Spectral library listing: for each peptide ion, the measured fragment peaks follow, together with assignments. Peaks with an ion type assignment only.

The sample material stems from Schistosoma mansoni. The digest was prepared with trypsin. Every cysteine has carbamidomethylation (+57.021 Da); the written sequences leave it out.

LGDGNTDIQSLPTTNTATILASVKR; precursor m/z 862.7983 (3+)
(183.149,4) [int. LP-CO] (198.087,7) [int. NT-H2O] (199.108,10) [int. PT] (211.144,7) [int. LP]
(216.098,10) [int. NT] (311.172,6) [int. IQS-H2O] (329.182,9) [int. IQS] (414.199,6) [int. PTTN]
(440.177,3) [b5-NH3] (457.205,3) [b5] (489.314,15) [y4] (515.248,3) [int. PTTNT]
(540.239,3) [b6-H2O] (541.224,3) [b6-NH3] (560.352,27) [y5] (655.265,6) [b7-H2O]
(656.255,4) [b7-NH3] (673.277,16) [b7] (673.435,59) [y6] (758.367,4) [a8]
(768.349,3) [b8-H2O] (769.338,3) [b8-NH3] (786.363,5) [b8] (786.520,29) [y7]
(887.567,70) [y8] (914.418,3) [b9] (958.604,54) [y9] (983.442,12) [b10-H2O]
(1059.650,28) [y10] (1096.524,16) [b11-H2O] (1114.534,11) [b11] (1156.676,4) [y11-NH3]
(1173.690,32) [y11] (1274.744,16) [y12] (1375.790,8) [y13] (1454.822,12) [y14-H2O]
(1472.840,100) [y14]
Match probability: 99%